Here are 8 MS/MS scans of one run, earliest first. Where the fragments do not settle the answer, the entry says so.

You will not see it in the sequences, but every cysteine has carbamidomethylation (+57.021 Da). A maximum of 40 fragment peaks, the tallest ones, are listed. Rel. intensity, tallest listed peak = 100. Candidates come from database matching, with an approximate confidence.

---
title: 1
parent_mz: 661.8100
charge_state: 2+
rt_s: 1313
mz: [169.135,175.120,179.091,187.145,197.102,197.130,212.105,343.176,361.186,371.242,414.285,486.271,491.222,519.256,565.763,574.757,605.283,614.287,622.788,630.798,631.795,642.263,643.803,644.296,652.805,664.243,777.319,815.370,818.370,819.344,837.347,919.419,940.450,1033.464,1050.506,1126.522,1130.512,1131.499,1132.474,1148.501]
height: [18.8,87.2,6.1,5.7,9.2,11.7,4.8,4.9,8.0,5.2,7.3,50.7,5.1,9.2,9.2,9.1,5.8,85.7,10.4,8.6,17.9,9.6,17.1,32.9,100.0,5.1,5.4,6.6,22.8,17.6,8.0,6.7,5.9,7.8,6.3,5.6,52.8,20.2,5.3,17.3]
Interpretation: TLRDPQNDADR plus a sodium ion in place of a proton (+21.982 Da), site not determined
Reliability: fairly high
Next best: n/a
From protein: Cytochrome b-c1 complex subunit Rieske, mitochondrial (RIP1, A0A1D8PJX3)
Organism: Candida albicans
Labelled peaks: y1 (175.120), a2 (187.145), b2-H2O (197.130), y3-H2O (343.176), y3 (361.186), b3 (371.242), b4-NH3 (491.222), b10²⁺ (574.757), parent-H2O²⁺ (652.805), y7 (815.370), b9 (1033.464), b10 (1148.501)

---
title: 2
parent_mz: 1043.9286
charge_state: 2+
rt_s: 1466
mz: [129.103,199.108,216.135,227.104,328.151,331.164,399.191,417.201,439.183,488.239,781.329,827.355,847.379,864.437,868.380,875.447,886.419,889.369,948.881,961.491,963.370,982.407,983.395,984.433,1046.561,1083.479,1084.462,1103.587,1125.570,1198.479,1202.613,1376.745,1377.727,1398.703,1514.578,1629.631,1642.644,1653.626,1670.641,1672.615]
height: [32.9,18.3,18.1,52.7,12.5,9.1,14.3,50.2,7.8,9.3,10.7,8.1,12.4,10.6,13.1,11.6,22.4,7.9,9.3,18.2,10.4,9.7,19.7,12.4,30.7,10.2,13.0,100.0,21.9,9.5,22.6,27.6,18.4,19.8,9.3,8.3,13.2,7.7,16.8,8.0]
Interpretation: unknown

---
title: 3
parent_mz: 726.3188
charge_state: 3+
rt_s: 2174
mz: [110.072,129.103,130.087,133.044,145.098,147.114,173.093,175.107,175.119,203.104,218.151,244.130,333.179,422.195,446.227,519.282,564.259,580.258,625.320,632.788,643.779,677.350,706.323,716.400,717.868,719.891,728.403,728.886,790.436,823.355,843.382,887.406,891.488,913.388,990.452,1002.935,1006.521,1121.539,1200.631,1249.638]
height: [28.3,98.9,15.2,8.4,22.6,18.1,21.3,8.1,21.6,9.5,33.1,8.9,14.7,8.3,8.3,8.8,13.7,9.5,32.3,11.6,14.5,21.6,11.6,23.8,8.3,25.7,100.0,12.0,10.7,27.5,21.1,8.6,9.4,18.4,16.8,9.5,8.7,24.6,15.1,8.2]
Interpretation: TAACKPFDHHFHECIER with a sodium ion in place of a proton (+21.982 Da) (unlocalised)
Reliability: fairly high
Next best: n/a
From protein: Cytochrome b-c1 complex subunit 6, mitochondrial (QCR6, A0A1D8PJT8)
Organism: Candida albicans
Labelled peaks: imm(H) (110.072), imm(C(cam)) (133.044), a2 (145.098), b2 (173.093), y1 (175.119), b3 (244.130), y6²⁺ (422.195), y8²⁺ (564.259), y9²⁺ (632.788), y5 (706.323), y12²⁺ (823.355), y6 (843.382), y13²⁺ (887.406), b8 (913.388), y7 (990.452), y15²⁺ (1002.935)

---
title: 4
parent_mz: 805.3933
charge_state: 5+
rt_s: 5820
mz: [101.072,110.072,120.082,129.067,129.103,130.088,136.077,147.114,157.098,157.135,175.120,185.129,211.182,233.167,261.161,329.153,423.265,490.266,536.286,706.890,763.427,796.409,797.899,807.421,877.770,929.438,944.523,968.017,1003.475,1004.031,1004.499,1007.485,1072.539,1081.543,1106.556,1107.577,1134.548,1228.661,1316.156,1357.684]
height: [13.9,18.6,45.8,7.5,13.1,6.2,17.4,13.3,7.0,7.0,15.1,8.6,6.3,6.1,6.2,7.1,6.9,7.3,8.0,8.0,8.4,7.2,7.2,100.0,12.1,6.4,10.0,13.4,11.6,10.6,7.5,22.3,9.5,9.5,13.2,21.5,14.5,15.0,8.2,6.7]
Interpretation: FNDSSQQPSSSLIPHHQMNISSYAHPTVDQVVLSDR as its M+1 isotope
Reliability: low
Next best: n/a
Labelled peaks: imm(Q) (101.072), imm(H) (110.072), imm(F) (120.082), imm(Y) (136.077), y1 (175.120), y4 (490.266), y23³⁺ (877.770), y29³⁺ (1072.539), y11 (1228.661), y23²⁺ (1316.156)

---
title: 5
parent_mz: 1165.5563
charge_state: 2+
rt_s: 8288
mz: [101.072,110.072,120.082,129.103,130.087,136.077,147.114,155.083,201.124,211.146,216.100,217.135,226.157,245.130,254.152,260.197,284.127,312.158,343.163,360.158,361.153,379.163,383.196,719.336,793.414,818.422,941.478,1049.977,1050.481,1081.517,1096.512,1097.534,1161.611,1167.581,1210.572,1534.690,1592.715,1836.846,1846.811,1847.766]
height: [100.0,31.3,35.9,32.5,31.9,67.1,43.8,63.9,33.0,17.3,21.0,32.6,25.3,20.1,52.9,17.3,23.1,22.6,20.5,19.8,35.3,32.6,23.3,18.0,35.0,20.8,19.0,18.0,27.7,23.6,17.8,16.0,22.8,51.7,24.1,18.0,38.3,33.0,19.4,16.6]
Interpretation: YSQLPFPDAVESADAELNAYK as its M+2 isotope
Reliability: medium
Next best: n/a
Labelled peaks: imm(Q) (101.072), imm(F) (120.082), y1-H2O (129.103), y1-NH3 (130.087), imm(Y) (136.077), y1 (147.114), internal PDA (284.127), internal FPD (360.158), b3-H2O (361.153), b3 (379.163), internal PDAV (383.196), b6-NH3 (719.336), y10 (1081.517), y11 (1210.572), y15 (1592.715), y17 (1836.846)

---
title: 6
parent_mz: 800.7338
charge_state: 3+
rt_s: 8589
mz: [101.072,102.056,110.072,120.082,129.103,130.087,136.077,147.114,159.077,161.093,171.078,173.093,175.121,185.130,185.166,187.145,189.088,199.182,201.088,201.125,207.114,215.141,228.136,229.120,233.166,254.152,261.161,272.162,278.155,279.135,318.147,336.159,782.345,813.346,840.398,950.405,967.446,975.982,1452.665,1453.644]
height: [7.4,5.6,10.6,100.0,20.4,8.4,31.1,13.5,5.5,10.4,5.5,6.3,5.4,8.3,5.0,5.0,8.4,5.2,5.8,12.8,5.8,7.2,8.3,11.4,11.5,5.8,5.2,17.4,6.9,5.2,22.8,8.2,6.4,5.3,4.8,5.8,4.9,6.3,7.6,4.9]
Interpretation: TSFISALVQFQNLHNYEEMK as its M+1 isotope
Reliability: fairly high
Next best: n/a
Calculated monoisotopic mass: 2398.1627 Da
Cleavages seen: 9 of 19
From protein: Arf family guanine nucleotide exchange factor (SEC7, Q5ANF9)
Organism: Candida albicans
Labelled peaks: imm(Q) (101.072), imm(E) (102.056), imm(H) (110.072), imm(F) (120.082), y1-H2O (129.103), y1-NH3 (130.087), imm(Y) (136.077), y1 (147.114), internal SA (159.077), a2 (161.093), b2-H2O (171.078), internal AL (185.130), b2 (189.088), internal IS (201.125), internal VQ (228.136), internal FI-CO (233.166), internal ISA-H2O (254.152), internal FI (261.161), internal ISA (272.162), y2 (278.155), b3-H2O (318.147), b3 (336.159), y12-NH3²⁺ (782.345), y6 (813.346), y13²⁺ (840.398), y7 (950.405), y16-NH3²⁺ (967.446), y16²⁺ (975.982), y11 (1452.665)

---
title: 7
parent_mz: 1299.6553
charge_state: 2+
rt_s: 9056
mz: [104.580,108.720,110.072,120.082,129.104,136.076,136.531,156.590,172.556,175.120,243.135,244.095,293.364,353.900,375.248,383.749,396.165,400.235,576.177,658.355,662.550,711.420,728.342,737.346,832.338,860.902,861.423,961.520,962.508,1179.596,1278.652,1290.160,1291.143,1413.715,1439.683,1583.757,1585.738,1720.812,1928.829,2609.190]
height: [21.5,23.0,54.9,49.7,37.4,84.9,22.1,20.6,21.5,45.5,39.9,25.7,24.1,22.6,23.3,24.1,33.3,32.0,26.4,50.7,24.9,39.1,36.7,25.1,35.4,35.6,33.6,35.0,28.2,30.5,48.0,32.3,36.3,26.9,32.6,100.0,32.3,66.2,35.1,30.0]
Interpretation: SSLLESFLHGSYSDIYSPTIQPR as its M+1 isotope
Reliability: low
Next best: n/a
Labelled peaks: imm(H) (110.072), imm(F) (120.082), imm(Y) (136.076), y1 (175.120), y3 (400.235), y6 (711.420), y15²⁺ (860.902), y8 (961.520), parent-H2O²⁺ (1290.160), y14 (1583.757), y15 (1720.812)

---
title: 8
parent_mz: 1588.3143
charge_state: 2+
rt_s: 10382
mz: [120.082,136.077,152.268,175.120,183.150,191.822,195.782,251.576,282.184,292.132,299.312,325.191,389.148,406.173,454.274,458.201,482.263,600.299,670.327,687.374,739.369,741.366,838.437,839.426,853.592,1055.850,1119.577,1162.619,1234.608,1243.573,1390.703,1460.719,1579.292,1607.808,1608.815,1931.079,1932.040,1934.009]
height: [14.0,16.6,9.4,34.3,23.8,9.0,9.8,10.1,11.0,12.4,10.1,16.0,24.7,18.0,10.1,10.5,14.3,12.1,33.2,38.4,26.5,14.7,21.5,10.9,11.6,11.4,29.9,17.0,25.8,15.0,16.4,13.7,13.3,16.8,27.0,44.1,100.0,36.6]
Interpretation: QYNPLAAEEQVPLIFAGVN(deam)GFLDNVALDR as its M+1 isotope
Reliability: fairly high
Next best: n/a
Calculated monoisotopic mass: 3173.6033 Da
Cleavages seen: 9 of 28
From protein: ATP synthase subunit alpha (ATP1, A0A1D8PDC4)
Organism: Candida albicans
Labelled peaks: imm(F) (120.082), imm(Y) (136.077), y1 (175.120), internal PLA (282.184), b2 (292.132), b3-NH3 (389.148), b3 (406.173), internal PLAAE (482.263), b6-NH3 (670.327), y6 (687.374), b7-NH3 (741.366), y10 (1119.577), y11 (1234.608), b11 (1243.573), y13 (1390.703), parent-NH3²⁺ (1579.292), y15 (1608.815), y18 (1932.040)

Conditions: The sample material stems from Candida albicans. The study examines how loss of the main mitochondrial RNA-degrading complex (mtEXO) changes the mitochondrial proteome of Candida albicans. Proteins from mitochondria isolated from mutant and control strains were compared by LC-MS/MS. Recorded for this sample: material: isolated mitochondria; extract: FASP trypsin digest. Protease: trypsin. Measured on LTQ Orbitrap Elite (HCD).